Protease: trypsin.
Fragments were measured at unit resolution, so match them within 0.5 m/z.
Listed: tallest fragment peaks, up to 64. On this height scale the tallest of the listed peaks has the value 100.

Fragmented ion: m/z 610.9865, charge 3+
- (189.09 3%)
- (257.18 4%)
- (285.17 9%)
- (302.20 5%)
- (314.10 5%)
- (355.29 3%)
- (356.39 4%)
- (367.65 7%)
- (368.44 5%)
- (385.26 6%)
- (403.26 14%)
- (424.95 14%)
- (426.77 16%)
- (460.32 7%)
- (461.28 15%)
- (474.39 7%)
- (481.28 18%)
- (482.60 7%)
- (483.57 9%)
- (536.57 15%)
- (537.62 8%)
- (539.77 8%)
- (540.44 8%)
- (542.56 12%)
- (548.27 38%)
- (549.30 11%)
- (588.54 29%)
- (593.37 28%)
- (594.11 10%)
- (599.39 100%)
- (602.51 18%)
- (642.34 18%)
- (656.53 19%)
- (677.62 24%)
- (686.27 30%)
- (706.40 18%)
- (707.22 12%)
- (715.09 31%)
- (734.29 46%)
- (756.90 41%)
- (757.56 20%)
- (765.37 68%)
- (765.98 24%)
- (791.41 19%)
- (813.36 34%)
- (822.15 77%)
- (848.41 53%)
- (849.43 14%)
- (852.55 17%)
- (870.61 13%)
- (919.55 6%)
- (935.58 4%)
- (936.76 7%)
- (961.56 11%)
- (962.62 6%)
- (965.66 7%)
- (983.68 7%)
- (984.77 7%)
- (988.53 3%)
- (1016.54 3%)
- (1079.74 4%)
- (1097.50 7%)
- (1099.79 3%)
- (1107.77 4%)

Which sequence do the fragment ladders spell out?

For precursor m/z 610.9865 and charge 3+: neutral mass 1829.938 Da.

y ions read from the C-terminal end; the starting point is water plus a proton (19.018):
y(n) 314.10: +295.08 = an unread stretch
y(n) 461.28: +147.18 = F
y(n) 548.27: +86.99 = S
y(n) 734.29: +186.02 = W
y(n) 848.41: +114.12 = N
y(n) 961.56: +113.15 = L/I
Subtracting the last y ion from MH+: 869.38 = an unread stretch

b fragments, read from the N-terminus, starting with one proton (1.007):
b2 189.09: +188.08 = possibly G + M, or S + T
b3 302.20: +113.11 = L/I
b4 403.26: +101.06 = T
b5 460.32: +57.06 = G
b7 656.53: +196.21 = possibly P + V
b8 757.56: +101.03 = T
b9 870.61: +113.05 = L/I
b10 983.68: +113.07 = L/I
b11 1097.50: +113.82 = N

Together the steps give <gap 188.08>LTG<gap 196.21>TLLNWSF<gap 295.08>, with each open stretch written as its mass. Each L may be isoleucine.

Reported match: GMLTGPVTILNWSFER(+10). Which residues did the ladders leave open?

188.08 Da is GM, whose residues add up to 188.062.
196.21 Da is PV, whose residues add up to 196.121.
295.08 Da is ER(+10), whose residues add up to 295.152.
Calculated mass 1829.937 Da; observed 1829.938 Da.

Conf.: high
Fragment assignments: y2 at 314.10, y3 at 461.28, y4 at 548.27, y5 at 734.29, y5++ at 367.65, y6 at 848.41, y6++ at 424.95, y7 at 961.56, y7++ at 481.28, y9++ at 588.54, y12++ at 715.09, y13++ at 765.37, y14++ at 822.15, b2 at 189.09, b3 at 302.20, b4 at 403.26, b5 at 460.32, b7 at 656.53, b8 at 757.56, b9 at 870.61, b10 at 983.68, b11 at 1097.50, b12++ at 642.34, b4-H2O at 385.26, b9-H2O at 852.55, b9-H2O++ at 426.77, b10-H2O++ at 483.57, y11++ or b13++ at 686.27, y6 isotope at 849.43, y7 isotope at 962.62